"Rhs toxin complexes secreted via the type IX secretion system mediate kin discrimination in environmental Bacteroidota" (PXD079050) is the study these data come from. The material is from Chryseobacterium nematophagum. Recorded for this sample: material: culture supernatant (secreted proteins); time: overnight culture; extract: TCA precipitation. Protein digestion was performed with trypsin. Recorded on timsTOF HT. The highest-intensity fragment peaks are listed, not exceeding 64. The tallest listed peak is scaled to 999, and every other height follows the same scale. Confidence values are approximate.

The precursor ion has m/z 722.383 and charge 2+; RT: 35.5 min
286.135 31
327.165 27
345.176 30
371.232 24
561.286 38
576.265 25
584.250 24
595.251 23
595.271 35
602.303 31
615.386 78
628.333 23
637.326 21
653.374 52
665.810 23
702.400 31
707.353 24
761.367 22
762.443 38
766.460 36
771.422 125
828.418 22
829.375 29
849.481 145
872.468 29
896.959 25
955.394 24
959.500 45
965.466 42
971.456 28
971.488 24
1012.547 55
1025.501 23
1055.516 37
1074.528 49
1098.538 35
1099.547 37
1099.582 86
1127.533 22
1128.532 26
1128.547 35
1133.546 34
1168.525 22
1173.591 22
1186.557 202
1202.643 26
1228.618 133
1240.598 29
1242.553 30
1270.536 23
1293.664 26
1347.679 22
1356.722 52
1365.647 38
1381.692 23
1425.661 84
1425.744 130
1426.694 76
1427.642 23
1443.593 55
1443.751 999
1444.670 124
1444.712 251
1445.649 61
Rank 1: SKESYSFGAGLIGK (prob. 99%)
Chemical formula: C65H102N16O21 | Monoisotopic mass: 1442.7405 Da | Explained intensity: 45% | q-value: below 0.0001
Marked peaks: 615.386 (y7), 762.443 (y8), 849.481 (y9), 1012.547 (y10), 1099.582 (y11), 1228.618 (y12), 1356.722 (y13), 345.176 (b3), 595.271 (b5), 829.375 (b7), 1127.533 (b11), 1240.598 (b12), 327.165 (b3-H2O), 1099.547 (a11), 1443.751 (precursor), 1128.532 (b11 iso1)